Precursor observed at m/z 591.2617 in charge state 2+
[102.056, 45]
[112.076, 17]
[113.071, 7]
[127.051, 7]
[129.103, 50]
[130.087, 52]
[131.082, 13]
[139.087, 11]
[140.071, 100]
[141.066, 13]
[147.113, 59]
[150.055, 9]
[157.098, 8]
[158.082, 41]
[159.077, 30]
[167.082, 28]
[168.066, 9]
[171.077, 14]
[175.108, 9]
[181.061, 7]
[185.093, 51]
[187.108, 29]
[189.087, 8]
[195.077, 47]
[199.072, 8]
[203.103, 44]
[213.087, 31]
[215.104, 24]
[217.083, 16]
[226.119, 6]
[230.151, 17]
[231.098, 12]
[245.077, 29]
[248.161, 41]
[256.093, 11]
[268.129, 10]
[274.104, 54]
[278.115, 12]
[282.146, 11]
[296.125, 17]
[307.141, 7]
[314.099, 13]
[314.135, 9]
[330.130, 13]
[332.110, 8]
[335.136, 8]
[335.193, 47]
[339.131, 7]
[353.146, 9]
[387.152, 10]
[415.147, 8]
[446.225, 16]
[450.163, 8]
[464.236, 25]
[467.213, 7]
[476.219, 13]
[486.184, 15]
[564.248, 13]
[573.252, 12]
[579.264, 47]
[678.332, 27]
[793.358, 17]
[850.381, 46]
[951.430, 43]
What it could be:
* ETTGDVDESTK [0.99]
Modifications: none | Bonds covered: 9 of 10 | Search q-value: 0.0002 | Stretches of unproven order: E1-T2
Peak labels: 147.113: y1, 248.161: y2, 335.193: y3, 464.236: y4, 579.264: y5, 678.332: y6, 793.358: y7, 850.381: y8, 951.430: y9, 476.219: y9 2+, 231.098: b2, 129.103: y1-H2O, 130.087: y1-NH3, 230.151: y2-H2O, 446.225: y4-H2O, 467.213: y9-H2O 2+, 213.087: b2-H2O, 314.135: b3-H2O, 486.184: b5-H2O, 102.056: a1, 203.103: a2, 131.082: internal-TG-CO, 141.066: internal-TG-H2O, 159.077: internal-TG, 171.077: internal-ST-H2O, 187.108: internal-DV-CO, 189.087: internal-ST, 199.072: internal-ES-H2O, 215.104: internal-DV, 217.083: internal-ES, 245.077: internal-DE, 256.093: internal-TGD-H2O, 274.104: internal-TGD, 314.099: internal-DES-H2O, 330.130: internal-DVD, 332.110: internal-DES, 387.152: internal-GDVD

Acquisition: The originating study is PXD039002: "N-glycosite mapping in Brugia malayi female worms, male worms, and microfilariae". The sample material stems from Brugia malayi. Sample details: material: whole worms; time: adult male; treatment: PNGase F deglycosylation in 18O water; extract: total tryptic peptides (no enrichment). Digestion enzyme: trypsin. Source instrument: Q Exactive.